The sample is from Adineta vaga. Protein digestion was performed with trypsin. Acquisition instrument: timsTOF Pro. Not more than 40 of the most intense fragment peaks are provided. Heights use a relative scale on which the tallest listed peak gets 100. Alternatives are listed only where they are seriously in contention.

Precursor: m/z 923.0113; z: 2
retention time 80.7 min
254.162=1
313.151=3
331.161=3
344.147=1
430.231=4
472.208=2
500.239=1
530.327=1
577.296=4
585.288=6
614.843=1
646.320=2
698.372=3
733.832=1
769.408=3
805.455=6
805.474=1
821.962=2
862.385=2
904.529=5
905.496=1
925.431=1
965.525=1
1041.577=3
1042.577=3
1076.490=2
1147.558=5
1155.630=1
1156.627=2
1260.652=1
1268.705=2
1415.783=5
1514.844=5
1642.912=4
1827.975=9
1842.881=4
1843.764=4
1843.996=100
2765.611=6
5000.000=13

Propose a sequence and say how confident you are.
TTQVFLNHVFQELIR [99%]

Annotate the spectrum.
313.151 b3-H2O
331.161 b3
430.231 b4
530.327 y4
577.296 b5
805.455 y6
821.962 y13^2
904.529 y7
1041.577 y8
1042.577 y8 isotope
1155.630 y9
1268.705 y10
1415.783 y11
1514.844 y12
1642.912 y13

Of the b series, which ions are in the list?
b3, b4 and b5.